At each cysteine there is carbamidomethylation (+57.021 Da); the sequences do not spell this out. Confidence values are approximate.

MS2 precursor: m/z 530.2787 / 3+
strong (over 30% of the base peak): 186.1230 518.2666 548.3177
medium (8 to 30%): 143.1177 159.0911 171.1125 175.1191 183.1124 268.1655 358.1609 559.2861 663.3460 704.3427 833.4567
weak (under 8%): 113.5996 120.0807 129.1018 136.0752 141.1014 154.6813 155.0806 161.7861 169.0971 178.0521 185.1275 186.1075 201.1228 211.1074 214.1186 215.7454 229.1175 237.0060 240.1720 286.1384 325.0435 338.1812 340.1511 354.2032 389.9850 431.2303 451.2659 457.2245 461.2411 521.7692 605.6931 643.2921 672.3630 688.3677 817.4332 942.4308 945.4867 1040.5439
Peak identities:
* 175.1191 = y(1)+
* 338.1812 = y(2)+
* 451.2659 = y(3)+
* 548.3177 = y(4)+
* 663.3460 = y(5)+
* 833.4567 = y(7)+
* 229.1175 = b(2)+
* 358.1609 = b(3)+
* 457.2245 = b(4)+
* 643.2921 = b(6)+
* 211.1074 = b(2)-H2O+
* 340.1511 = b(3)-H2O+
* 201.1228 = a(2)+
* 143.1177 = GI-CO internal
* 171.1125 = GI internal
* 286.1384 = VEG internal
* 136.0752 = imm Y
Top candidate: EVEVEGIGLDPLYR
Confidence in the match: 99%
Modified residues: none
Intensity explained: 48%
Cleavages seen: 10 of 13
Source protein: Protein involved in gliding motility SprA (SAMN05444388_101261, A0A1M5G5I4)
Residues: 1746-1759
Precursor neutral mass: 1587.814 Da

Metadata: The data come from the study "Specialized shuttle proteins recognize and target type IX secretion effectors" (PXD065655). In terms of species, the sample is from Flavobacterium johnsoniae. Recorded for this sample: strain: CJ1827 (streptomycin-resistant derivative of ATCC 17061); material: cell lysate; medium: Casitone Yeast Extract (CYE); extract: anti-GFP co-immunoprecipitation after DSSO cross-linking. Cleavage enzyme: trypsin. The instrument in this experiment was Q Exactive Plus. Where isotope peaks gave a fragment's charge, it was converted to its singly charged m/z.